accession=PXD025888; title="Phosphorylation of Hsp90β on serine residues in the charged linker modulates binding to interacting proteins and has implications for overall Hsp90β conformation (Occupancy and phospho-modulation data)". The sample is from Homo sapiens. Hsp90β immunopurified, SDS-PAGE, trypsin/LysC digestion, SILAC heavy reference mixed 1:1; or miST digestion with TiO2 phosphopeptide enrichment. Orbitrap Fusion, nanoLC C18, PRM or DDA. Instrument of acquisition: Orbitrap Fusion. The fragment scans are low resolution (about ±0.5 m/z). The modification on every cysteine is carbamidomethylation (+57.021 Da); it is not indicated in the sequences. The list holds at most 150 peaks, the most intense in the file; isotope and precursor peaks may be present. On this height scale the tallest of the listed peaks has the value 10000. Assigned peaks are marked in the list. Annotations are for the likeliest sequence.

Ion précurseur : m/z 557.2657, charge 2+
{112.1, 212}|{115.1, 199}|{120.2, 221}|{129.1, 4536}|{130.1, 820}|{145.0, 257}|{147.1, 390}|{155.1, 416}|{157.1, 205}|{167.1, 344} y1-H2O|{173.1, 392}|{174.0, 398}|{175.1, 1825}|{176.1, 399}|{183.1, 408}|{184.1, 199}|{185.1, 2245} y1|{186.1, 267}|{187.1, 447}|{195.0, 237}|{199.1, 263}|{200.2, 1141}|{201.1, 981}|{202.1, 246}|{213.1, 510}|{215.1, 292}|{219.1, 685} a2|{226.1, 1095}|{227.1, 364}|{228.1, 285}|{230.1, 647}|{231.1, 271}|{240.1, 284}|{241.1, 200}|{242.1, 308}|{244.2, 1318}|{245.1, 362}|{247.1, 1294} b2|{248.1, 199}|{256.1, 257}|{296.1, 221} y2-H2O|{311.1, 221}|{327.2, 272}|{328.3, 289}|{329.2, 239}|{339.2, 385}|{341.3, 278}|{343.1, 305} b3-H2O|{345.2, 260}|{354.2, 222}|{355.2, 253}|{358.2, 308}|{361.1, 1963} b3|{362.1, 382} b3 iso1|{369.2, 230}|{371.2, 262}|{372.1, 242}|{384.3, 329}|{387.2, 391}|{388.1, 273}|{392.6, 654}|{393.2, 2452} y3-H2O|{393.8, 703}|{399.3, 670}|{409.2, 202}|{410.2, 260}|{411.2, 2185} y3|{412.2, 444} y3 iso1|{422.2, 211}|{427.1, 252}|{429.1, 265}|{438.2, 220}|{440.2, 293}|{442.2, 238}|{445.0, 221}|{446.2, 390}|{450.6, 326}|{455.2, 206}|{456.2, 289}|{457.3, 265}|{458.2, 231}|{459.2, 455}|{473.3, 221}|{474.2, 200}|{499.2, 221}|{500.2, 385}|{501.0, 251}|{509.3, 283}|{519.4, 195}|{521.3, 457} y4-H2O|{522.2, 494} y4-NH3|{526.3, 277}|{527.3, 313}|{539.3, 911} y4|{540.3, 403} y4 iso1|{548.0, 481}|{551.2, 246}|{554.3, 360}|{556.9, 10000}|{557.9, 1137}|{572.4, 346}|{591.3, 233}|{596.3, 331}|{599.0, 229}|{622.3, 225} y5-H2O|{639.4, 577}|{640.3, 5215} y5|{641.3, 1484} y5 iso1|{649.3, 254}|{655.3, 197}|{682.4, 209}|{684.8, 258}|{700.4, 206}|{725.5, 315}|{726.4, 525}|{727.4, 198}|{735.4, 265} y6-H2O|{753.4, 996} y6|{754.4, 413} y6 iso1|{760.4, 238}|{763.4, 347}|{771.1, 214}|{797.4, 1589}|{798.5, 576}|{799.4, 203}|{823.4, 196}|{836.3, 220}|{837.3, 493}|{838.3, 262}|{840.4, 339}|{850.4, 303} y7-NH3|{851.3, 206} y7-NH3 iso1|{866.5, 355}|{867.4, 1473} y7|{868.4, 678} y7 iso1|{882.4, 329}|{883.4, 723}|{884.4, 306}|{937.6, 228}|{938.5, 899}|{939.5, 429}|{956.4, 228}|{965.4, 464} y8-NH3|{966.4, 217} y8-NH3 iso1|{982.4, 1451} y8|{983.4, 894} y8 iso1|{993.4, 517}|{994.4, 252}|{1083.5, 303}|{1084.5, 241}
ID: MDNITQPER(+10.01), probability 99%
Mods: a heavy SILAC label on R9
Elemental formula: C38[13C]6H74N10[15N]4O17S
Precursor error: +0.8 ppm
Backbone bonds with an ion: 7 of 8
Measured neutral mass: 1112.517 Da